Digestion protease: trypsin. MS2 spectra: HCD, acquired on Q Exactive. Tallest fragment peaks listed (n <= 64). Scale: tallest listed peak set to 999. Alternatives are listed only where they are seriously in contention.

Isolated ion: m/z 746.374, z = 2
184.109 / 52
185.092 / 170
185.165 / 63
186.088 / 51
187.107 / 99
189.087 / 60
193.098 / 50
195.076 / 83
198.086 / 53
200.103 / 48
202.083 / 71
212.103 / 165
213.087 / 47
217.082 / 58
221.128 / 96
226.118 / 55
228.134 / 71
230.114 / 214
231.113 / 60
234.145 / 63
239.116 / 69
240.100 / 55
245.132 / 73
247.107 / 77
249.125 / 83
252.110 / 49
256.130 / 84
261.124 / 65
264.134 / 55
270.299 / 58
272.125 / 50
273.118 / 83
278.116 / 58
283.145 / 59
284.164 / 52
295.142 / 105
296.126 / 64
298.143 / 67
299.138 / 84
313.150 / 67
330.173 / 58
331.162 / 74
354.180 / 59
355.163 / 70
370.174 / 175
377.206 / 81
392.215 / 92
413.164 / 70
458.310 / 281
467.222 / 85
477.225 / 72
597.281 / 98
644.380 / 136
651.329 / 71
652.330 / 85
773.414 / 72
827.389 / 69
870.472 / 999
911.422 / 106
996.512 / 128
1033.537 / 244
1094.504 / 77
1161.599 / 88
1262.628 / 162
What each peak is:
mz,ion
458.310,y4
644.380,y6 +AN(deam)
773.414,y7 +E
870.472,y8 +P
1033.537,y9 +Y
1161.599,y10 +Q
1262.628,y11 +T
230.114,b2 +QT
331.162,b3 +T
212.103,b2-H2O
213.087,b2-NH3
313.150,b3-H2O
298.143,internal-PEA
Putative IDs:
* QTTQYPEAN(deam)ALVR | confident
Modified residues: deamidation on N9
Molecular formula: C64H102N18O23
Theoretical neutral mass: 1490.7365 Da